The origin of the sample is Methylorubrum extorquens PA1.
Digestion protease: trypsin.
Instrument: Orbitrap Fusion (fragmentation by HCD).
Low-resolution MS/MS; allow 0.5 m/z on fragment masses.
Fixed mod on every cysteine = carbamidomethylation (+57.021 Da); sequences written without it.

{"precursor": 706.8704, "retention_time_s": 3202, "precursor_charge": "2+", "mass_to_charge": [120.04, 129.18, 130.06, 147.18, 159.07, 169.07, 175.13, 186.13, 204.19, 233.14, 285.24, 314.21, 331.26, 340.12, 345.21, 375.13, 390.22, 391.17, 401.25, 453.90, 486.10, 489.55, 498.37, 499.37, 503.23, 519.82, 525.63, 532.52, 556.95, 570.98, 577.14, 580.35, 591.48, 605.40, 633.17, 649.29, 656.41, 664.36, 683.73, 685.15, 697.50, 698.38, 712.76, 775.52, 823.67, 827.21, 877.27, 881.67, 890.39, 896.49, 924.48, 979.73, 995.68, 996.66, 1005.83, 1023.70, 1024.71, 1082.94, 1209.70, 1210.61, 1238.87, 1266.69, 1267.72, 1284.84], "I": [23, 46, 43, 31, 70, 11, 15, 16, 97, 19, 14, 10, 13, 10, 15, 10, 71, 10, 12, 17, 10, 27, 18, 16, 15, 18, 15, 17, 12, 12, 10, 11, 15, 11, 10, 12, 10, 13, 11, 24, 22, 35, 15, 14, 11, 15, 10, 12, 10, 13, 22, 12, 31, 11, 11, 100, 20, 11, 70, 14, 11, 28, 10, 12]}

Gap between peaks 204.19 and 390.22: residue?
Between the peaks lies a gap of 186.03, matching tryptophan (W), for which the residue mass is 186.08.

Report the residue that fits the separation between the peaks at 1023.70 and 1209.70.
The observed gap, 186.00, agrees with the residue mass of tryptophan (W), 186.08.

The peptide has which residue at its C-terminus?
K = lysine.

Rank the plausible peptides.
FLDRQYTVWGK 99%

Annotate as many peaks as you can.
129.18 y(1)-H2O, 147.18 y(1), 159.07 Imm-W, 186.13 y(2)-H2O, 204.19 y(2), 233.14 a(2), 390.22 y(3), 391.17 y(3) M+1, 577.14 y(9)^2, 605.40 b(9)^2, 896.49 a(7), 924.48 b(7), 1023.70 b(8), 1024.71 b(8) M+1, 1209.70 b(9), 1210.61 b(9) M+1, 1266.69 b(10), 1267.72 b(10) M+1